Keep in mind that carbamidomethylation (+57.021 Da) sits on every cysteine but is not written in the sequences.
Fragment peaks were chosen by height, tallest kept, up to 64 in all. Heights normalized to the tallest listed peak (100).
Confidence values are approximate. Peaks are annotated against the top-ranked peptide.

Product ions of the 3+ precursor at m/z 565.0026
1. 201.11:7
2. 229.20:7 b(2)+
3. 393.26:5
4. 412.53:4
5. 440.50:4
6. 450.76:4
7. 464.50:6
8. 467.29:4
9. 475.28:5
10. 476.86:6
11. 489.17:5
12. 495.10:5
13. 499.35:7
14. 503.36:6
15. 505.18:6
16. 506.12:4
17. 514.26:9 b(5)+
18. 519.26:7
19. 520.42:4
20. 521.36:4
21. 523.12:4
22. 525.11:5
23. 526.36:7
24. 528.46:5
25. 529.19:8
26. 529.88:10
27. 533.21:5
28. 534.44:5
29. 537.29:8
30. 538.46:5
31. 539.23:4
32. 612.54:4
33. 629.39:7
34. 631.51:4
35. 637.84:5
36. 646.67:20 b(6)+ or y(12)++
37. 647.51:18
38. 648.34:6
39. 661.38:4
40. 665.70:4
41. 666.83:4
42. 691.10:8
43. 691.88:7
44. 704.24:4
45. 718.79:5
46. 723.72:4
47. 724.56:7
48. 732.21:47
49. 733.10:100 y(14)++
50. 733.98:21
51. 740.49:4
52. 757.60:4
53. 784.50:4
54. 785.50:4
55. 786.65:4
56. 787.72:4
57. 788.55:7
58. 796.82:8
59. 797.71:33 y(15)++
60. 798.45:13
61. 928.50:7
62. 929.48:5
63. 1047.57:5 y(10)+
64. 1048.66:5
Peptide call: VEGDLK[+4.0251]GPEVDIK[+4.0251]GPK[+4.0251] [50%]; else VEGDLK[+4.0251]GPEVDLK[+4.0251]GPK[+4.0251] [50%]
The sequence fits with Ile and with Leu.
Observed mass: 1691.986 Da

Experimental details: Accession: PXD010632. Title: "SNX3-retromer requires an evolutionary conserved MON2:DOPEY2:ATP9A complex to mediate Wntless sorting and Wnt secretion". The sample comes from Homo sapiens. The sample: strain: RPE-1; material: cell lysate; extract: GFP nanotrap immunoprecipitation; silac channels: GFP (light), GFP-SNX3 (medium), GFP-SNX12 (heavy). Protein cleavage by trypsin. MS instrument: LTQ Orbitrap Velos | fragmentation: CID. Fragment m/z values are accurate only to about 0.5.